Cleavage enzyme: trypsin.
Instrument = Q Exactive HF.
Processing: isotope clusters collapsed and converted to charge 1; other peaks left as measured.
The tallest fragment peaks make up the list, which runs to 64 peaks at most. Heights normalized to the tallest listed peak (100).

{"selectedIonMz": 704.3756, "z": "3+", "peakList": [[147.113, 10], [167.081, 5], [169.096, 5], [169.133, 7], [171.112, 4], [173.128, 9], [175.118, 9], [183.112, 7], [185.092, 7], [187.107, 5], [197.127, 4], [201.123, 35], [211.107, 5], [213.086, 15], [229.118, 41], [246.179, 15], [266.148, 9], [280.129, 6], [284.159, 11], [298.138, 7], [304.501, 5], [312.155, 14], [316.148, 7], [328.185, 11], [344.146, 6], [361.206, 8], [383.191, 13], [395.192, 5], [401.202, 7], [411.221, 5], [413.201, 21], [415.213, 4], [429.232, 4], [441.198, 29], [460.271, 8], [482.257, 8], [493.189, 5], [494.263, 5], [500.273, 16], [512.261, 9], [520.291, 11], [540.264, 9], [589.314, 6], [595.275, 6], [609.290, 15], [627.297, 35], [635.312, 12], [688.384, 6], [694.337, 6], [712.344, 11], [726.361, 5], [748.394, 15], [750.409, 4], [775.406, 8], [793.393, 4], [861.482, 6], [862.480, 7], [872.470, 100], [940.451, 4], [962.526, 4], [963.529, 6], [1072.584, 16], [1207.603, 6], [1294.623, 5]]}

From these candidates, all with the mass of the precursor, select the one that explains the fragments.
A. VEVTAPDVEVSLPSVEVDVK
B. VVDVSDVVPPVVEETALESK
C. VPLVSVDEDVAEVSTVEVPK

VEVTAPDVEVSLPSVEVDVK, labeled A. Matched ions (b and y): 15 for A, 2 for B and 3 for C.

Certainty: 99%
Fragment annotation:
  147.113 y_1+
  167.081 int PS-H2O
  169.096 int AP
  185.092 int PS
  187.107 int VS
  201.123 a_2+
  211.107 b_2-H2O+
  213.086 int PD
  229.118 b_2+
  246.179 y_2+
  266.148 int PSV-H2O
  284.159 int PSV
  298.138 int EVS-H2O
  312.155 int PDV
  316.148 int EVS
  328.185 b_3+
  344.146 int DVE
  361.206 y_3+
  383.191 int APDV
  401.202 int EVTA
  411.221 b_4-H2O+
  413.201 int PSVE
  415.213 int VEVS
  429.232 b_4+
  441.198 int PDVE
  460.271 y_4+
  482.257 b_5-H2O+
  500.273 b_5+
  540.264 int PDVEV
  589.314 y_5+
  627.297 int PDVEVS
  688.384 y_6+
  694.337 b_7-H2O+
  712.344 b_7+
  775.406 y_7+
  872.470 y_8+
  940.451 b_9+
  1072.584 y_10+